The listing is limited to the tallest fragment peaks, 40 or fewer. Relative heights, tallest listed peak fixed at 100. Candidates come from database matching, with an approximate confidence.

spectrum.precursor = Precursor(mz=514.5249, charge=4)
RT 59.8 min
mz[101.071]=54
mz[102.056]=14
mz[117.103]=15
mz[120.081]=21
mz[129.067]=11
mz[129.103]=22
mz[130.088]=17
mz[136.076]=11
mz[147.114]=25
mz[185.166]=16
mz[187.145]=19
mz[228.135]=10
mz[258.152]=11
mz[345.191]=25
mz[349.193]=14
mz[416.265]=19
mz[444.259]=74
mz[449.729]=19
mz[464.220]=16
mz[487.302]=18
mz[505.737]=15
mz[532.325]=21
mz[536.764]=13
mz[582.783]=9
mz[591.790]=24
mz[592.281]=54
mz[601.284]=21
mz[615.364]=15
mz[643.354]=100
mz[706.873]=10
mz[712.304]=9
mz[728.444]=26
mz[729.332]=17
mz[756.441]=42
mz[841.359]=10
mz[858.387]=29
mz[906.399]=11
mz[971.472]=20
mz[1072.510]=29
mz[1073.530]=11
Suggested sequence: RSTVAQLVQTLEQHDAMK, 0.99
Mods: none
Calculated mass: 2054.0579 Da
Error: +6.1 ppm
Intensity explained: 79%
Cleavages seen: 13 of 17
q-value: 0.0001
From protein: ATP synthase subunit alpha, mitochondrial (ATP1, P07251)
Location: 247-264
Observed mass: 2054.070 Da
Peaks accounted for:
m/z 101.071: Q immonium
m/z 102.056: E immonium
m/z 129.103: y_1-H2O
m/z 130.088: y_1-NH3
m/z 147.114: y_1
m/z 228.135: internal-VQ
m/z 258.152: b_5++
m/z 345.191: b_3
m/z 349.193: y_3
m/z 416.265: a_4
m/z 444.259: b_4
m/z 464.220: y_4
m/z 536.764: y_9++
m/z 591.790: y_10-H2O++
m/z 592.281: y_10-NH3++
m/z 601.284: y_5
m/z 615.364: a_6
m/z 643.354: b_6
m/z 706.873: y_12++
m/z 712.304: y_6-NH3
m/z 728.444: a_7
m/z 729.332: y_6
m/z 756.441: b_7
m/z 841.359: y_7-NH3
m/z 858.387: y_7
m/z 971.472: y_8
m/z 1072.510: y_9

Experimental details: Taxonomy: Saccharomyces cerevisiae. Conditions of this sample: material: mitochondria; genotype: wild type; method: Orbitrap Exploris 480, DDA positive mode. The proteins had been digested by trypsin. The method of fragmentation was HCD.